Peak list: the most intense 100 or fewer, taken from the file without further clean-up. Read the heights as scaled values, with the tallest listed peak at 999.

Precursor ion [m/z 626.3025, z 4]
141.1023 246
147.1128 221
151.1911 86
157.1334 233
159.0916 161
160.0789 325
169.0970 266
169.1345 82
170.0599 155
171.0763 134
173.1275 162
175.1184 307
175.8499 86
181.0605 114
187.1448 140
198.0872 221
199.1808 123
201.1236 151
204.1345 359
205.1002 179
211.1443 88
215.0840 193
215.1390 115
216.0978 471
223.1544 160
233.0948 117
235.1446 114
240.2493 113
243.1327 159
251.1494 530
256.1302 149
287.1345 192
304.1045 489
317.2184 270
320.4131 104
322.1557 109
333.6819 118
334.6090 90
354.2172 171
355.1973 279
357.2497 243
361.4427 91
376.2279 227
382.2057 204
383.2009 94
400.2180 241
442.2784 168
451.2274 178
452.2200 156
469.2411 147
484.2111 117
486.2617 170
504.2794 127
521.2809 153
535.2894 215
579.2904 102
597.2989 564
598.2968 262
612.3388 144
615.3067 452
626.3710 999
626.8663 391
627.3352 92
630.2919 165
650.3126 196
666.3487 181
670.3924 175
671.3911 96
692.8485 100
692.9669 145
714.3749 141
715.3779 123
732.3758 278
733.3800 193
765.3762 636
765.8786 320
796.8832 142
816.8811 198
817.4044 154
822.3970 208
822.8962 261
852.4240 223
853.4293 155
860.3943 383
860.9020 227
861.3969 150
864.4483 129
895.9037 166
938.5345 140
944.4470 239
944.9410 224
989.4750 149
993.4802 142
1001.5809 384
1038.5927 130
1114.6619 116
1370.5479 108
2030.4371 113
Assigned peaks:
y1	147.11
b2-H2O	198.09
y2	204.13
b2	216.10
internal PAS	256.13
b3	287.13
y3	317.22
b4-H2O	382.21
y7^2	383.20
b4	400.22
b5-H2O	469.24
y5	535.29
b6-H2O	597.30
b6-H2O+i	598.30
b6	615.31
b8-H2O	765.38
y15^2	816.88
y8	852.42
y8+i	853.43
y16^2	860.39
y16^2+i	860.90
y16^2+2i	861.40
y17^2	895.90
y18^2	944.45
y18^2+i	944.94
y9	989.48
Call: QSAISQPASGNTFSHHSMVSMLGK (99%)
Monoisotopic mass: 2501.1791 Da
Precursor mass error: +0.7 ppm
Backbone bonds with an ion: 14 of 23
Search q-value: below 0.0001
Taxon: Bos taurus
Measured neutral mass: 2501.181 Da

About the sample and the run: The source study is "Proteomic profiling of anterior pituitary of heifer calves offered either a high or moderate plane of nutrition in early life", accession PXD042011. Source species: Bos taurus. The sample: material: anterior pituitary; treatment: high plane of nutrition; time: 21 weeks of age. Protein digestion was performed with trypsin. Instrument: Q Exactive HF (fragmentation by HCD).